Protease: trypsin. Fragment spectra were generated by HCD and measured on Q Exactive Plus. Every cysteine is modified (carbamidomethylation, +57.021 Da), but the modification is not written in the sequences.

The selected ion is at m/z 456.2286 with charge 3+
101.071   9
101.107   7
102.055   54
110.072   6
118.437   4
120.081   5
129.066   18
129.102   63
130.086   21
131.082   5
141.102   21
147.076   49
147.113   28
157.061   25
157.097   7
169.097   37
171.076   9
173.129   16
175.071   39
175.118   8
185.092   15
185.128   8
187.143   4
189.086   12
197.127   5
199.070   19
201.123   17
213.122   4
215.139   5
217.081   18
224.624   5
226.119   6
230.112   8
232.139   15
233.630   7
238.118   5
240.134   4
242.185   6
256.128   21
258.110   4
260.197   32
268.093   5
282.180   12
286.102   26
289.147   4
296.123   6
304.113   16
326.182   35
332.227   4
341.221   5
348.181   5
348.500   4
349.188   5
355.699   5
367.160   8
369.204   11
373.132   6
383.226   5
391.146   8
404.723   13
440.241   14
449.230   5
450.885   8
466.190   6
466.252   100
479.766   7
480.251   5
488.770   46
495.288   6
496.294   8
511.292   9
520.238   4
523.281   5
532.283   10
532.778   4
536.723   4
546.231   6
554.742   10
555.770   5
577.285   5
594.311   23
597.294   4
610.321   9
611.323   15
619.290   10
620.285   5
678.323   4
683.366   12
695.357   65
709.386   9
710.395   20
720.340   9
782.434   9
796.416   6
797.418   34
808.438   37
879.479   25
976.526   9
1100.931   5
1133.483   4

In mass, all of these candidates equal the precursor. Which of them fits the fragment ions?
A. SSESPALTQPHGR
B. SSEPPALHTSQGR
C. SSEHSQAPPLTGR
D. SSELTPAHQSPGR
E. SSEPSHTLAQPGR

A, which is SSESPALTQPHGR.

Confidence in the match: very strong
Peak labels:
- 101.071: immonium Q
- 102.055: immonium E
- 110.072: immonium H
- 141.102: int. PA-CO
- 147.076: a2+
- 157.061: b2-H2O+
- 157.097: int. SP-CO
- 169.097: int. PA
- 175.071: b2+
- 175.118: y1+
- 185.092: int. SP
- 185.128: int. AL
- 187.143: int. LT-CO
- 189.086: int. SE-CO
- 197.127: int. LT-H2O
- 199.070: int. SE-H2O
- 215.139: int. LT
- 217.081: int. SE
- 226.119: int. QP
- 230.112: int. TQ
- 232.139: y2+
- 233.630: y4++
- 238.118: int. SPA-H2O
- 256.128: int. SPA
- 282.180: int. PAL
- 286.102: b3-H2O+
- 289.147: y5-NH3++
- 304.113: b3+
- 348.181: y6++
- 369.204: y3+
- 373.132: b4-H2O+
- 383.226: int. PALT
- 391.146: b4+
- 404.723: y7++
- 440.241: y8++
- 449.230: y4-NH3+
- 466.252: y4+
- 479.766: y9-H2O++
- 480.251: y9-NH3++
- 488.770: y9++
- 523.281: y10-H2O++
- 532.283: y10++
- 577.285: y5-NH3+
- 594.311: y5+
- 678.323: y6-NH3+
- 695.357: y6+
- 808.438: y7+
- 879.479: y8+
- 976.526: y9+
Apparently also in the isolation window: LSVDYGKK (2+), giving y1+ 147.113, b2+ 201.123, y3+ 332.227, y4+ 495.288, y5+ 610.321, y6+ 709.386, y7+ 796.416